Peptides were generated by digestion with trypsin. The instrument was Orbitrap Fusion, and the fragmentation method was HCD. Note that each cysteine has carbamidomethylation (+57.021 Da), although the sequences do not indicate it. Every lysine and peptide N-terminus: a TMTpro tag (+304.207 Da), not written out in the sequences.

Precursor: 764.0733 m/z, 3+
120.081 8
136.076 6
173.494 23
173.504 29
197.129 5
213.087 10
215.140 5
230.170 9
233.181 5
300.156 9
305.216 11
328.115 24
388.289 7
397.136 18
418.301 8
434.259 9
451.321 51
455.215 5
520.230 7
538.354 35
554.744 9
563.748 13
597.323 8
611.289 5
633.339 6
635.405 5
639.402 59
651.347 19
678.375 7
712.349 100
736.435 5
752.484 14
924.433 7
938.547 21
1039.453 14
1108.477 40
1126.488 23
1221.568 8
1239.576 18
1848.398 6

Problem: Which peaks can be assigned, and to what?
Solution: 451.321: y(1), 538.354: y(2), 639.402: y(3), 752.484: y(4), 938.547: y(6), 434.259: b(1), 597.323: b(2), 712.349: b(3), 924.433: b(5), 1039.453: b(6), 1126.488: b(7), 1239.576: b(8), 1108.477: b(7)-H2O, 1221.568: b(8)-H2O, 197.129: internal IT-H2O, 213.087: internal DP, 215.140: internal IT, 300.156: internal IGE, 328.115: internal DPD, 136.076: immonium Y, 305.216: intact tag

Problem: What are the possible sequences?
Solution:
1. EYDPDDSLIGEITSK - confident, 99%

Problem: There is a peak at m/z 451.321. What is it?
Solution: The ion y(1) accounts for m/z 451.321: the last residue (K), charge 1+.

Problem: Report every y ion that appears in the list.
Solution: y1, y2, y3, y4 and y6.

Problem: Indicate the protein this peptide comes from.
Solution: S-adenosyl-L-methionine-dependent tRNA 4-demethylwyosine synthase TYW1 (Tyw1, Q8BJM7), residues 107 to 121.